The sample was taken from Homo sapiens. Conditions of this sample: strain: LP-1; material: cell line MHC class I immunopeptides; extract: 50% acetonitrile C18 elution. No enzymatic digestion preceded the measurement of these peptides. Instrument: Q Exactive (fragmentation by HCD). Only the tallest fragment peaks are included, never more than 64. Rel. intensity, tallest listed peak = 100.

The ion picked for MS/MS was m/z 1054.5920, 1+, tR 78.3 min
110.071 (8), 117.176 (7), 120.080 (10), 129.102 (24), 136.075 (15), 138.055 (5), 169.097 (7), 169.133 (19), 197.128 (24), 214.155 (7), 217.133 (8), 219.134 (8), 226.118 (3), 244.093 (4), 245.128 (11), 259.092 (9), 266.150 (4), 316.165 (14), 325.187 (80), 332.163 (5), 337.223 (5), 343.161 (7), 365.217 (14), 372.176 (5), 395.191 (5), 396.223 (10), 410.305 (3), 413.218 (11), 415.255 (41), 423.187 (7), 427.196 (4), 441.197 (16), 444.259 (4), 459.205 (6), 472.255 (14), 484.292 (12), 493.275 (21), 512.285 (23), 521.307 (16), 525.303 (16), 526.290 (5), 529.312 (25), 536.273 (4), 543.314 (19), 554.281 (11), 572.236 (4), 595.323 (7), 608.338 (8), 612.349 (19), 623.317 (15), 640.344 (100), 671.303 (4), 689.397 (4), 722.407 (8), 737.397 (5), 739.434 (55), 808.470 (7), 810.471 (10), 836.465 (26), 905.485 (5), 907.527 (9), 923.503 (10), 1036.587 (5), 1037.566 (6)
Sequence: FPAPVQPVSL - 0.99
Modifications: none; Chemical formula: C51H79N11O13; Calculated monoisotopic mass: 1053.5859 Da; Precursor mass error: -1.1 ppm; Share of listed intensity explained: 75%; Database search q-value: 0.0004; From protein: PHD finger protein 21A (PHF21A, Q96BD5); Position in protein: 467-476; Protein's organism: Homo sapiens; Neutral mass: 1053.585 Da; Residues the ladder does not order: none
Labelled peaks:
110.071 8 none
117.176 7 none
120.080 10 imm. F
129.102 24 none
136.075 15 none
138.055 5 none
169.097 7 int(PA)
169.133 19 int(PV-CO)
197.128 24 int(PV)
214.155 7 none
217.133 8 a2
219.134 8 y2
226.118 3 int(QP)
244.093 4 none
245.128 11 b2
259.092 9 none
266.150 4 int(PAP)
316.165 14 b3
325.187 80 int(PVQ)
332.163 5 none
337.223 5 none
343.161 7 none
365.217 14 int(PAPV)
372.176 5 none
395.191 5 none
396.223 10 int(APVQ)
410.305 3 none
413.218 11 b4
415.255 41 y4
423.187 7 none
427.196 4 none
441.197 16 none
444.259 4 none
459.205 6 none
472.255 14 none
484.292 12 a5
493.275 21 int(PAPVQ)
512.285 23 b5
521.307 16 int(PVQPV)
525.303 16 y5-H2O
526.290 5 y5-NH3
529.312 25 none
536.273 4 none
543.314 19 y5
554.281 11 none
572.236 4 none
595.323 7 none
608.338 8 int(PVQPVS)
612.349 19 a6
623.317 15 b6-NH3
640.344 100 b6
671.303 4 none
689.397 4 none
722.407 8 y7-NH3
737.397 5 b7
739.434 55 y7
808.470 7 a8
810.471 10 y8
836.465 26 b8
905.485 5 b9-H2O
907.527 9 y9
923.503 10 b9
1036.587 5 precursor-H2O
1037.566 6 precursor-NH3